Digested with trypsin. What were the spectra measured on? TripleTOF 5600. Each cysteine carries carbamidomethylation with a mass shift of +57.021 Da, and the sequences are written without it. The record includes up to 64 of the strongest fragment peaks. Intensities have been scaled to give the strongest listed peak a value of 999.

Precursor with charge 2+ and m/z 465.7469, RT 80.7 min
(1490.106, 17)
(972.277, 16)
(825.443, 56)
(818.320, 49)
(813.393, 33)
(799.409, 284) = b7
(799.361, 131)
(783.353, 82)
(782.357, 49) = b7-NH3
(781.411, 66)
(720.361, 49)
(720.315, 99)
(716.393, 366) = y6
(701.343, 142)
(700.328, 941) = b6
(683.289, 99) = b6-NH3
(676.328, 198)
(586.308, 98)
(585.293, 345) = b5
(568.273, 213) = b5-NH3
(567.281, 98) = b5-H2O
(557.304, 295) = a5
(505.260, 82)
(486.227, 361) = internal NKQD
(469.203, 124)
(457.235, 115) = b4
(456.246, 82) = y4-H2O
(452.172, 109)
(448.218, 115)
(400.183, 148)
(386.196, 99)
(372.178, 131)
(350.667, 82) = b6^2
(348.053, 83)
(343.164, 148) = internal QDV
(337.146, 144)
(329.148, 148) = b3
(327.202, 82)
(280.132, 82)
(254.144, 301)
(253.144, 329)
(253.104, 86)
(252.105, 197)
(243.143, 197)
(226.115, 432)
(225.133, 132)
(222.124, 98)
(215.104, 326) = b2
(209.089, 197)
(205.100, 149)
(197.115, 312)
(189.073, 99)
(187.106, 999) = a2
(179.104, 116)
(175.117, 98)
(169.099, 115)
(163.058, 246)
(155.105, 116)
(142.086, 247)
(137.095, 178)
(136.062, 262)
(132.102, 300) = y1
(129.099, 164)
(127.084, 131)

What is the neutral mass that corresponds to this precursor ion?
929.479 Da, calculated as (m/z − 1.00728) × 2.

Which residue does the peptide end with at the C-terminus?
It is leucine or isoleucine (L/I).

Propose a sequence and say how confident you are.
DVNKQDVL (0.98)

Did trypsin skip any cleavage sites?
No cut occurred after K4, so the count is 1.

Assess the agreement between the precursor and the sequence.
That is an error of -2.8 ppm, since the calculated m/z is 465.7482.

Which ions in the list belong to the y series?
y1 and y6.

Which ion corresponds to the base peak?
m/z: 187.106 | Ion: a2 | Description: the first 2 residues (DV), charge 1+, minus CO